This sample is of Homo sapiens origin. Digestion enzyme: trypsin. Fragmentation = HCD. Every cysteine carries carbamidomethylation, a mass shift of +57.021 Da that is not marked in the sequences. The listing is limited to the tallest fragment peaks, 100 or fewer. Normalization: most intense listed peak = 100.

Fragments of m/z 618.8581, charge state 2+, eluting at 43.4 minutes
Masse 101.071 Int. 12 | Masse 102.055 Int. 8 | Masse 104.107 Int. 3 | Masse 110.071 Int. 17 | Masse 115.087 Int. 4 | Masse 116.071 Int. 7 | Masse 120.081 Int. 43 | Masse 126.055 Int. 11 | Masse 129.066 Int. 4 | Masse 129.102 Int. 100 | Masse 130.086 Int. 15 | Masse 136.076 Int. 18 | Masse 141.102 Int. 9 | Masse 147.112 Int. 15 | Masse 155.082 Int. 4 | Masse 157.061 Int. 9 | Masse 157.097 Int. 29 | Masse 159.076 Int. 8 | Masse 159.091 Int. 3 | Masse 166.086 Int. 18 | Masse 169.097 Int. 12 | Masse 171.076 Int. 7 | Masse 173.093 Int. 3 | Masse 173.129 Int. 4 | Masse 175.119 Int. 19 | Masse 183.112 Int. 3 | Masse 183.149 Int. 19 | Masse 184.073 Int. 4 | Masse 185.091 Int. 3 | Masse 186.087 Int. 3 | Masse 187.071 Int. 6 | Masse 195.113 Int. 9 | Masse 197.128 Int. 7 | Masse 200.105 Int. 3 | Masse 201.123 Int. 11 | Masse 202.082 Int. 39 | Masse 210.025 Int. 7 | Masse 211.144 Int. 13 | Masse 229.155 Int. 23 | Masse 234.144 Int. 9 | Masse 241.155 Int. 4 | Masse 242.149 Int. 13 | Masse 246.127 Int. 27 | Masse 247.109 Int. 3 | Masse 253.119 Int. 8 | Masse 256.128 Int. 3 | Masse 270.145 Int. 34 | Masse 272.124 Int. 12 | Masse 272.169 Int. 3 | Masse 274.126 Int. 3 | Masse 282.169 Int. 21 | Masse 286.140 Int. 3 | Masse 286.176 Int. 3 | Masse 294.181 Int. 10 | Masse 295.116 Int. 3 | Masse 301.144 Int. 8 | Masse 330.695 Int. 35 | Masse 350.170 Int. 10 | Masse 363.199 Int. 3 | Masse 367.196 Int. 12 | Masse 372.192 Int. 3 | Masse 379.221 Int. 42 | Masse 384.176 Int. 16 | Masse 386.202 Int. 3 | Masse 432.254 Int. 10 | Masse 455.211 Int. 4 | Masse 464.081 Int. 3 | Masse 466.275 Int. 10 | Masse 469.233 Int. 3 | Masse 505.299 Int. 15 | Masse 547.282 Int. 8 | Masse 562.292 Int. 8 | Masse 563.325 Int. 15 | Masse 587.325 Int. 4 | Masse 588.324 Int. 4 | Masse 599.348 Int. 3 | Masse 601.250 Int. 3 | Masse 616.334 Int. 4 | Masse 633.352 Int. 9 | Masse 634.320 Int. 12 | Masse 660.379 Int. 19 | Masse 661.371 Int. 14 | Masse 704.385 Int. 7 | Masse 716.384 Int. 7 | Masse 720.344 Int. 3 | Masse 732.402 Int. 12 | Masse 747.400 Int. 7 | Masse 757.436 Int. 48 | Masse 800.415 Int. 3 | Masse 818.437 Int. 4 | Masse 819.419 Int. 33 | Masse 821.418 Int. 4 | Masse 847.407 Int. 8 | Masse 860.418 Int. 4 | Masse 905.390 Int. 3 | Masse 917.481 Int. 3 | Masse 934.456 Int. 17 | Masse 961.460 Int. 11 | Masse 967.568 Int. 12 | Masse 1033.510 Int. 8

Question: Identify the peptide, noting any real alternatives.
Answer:
1. [Acetyl]-NLPLPPPPPPR	very strong, 99%

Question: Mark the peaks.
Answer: 129.066 a1 | 157.061 b1 | 175.119 y1 | 242.149 a2 | 253.119 b2-NH3 | 270.145 b2 | 272.169 y2 | 282.169 y5 2+ | 330.695 y6 2+ | 350.170 b3-NH3 | 367.196 b3 | 379.221 y7 2+ | 466.275 y4 | 563.325 y5 | 660.379 y6 | 757.436 y7 | 967.568 y9

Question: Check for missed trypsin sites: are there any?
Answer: Zero missed sites.